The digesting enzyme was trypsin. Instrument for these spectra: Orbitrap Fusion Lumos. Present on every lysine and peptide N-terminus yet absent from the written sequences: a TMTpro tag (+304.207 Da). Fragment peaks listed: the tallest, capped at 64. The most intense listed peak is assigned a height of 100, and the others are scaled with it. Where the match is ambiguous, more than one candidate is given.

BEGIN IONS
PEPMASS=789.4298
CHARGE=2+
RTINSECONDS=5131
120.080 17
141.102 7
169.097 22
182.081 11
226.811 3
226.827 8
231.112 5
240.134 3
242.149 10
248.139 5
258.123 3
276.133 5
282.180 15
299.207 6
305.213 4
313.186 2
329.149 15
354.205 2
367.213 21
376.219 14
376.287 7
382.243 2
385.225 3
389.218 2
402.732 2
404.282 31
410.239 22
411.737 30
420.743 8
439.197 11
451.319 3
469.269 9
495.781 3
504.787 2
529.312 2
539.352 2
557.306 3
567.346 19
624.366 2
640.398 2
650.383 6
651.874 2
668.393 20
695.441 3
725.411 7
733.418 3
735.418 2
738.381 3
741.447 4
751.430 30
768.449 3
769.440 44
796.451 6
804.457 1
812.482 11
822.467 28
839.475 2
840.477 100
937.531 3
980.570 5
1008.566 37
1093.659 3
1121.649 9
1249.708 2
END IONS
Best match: VYTTAPALQFY
ID confidence: 99%
Modifications: only the fixed ones; Elemental formula: C70[13C]7H113N13[15N]2O20; Monoisotopic mass: 1576.8462 Da; Precursor mass error: -0.7 ppm; Matched intensity: 77%; Specificity: one end was not made by the enzyme; Order not shown by the fragments: none
Peak identities:
840.477 → b5
769.440 → b4
1008.566 → b7
404.282 → b1
751.430 → b4-H2O
822.467 → b5-H2O
410.239 → PALQ internal
169.097 → AP internal
668.393 → b3
567.346 → b2
120.080 → immonium F
329.149 → y2
282.180 → PAL internal
812.482 → a5
439.197 → y3-H2O
182.081 → y1
242.149 → LQ internal
1121.649 → b8
376.287 → a1
141.102 → AP-CO internal
650.383 → b3-H2O
980.570 → a7
248.139 → QF-CO internal
276.133 → QF internal
305.213 → tag ion
741.447 → a4
240.134 → APA internal
1093.659 → a8
738.381 → y6
557.306 → PALQF internal
937.531 → b6
640.398 → a3
539.352 → a2
313.186 → ALQ internal
389.218 → LQF internal
1249.708 → b9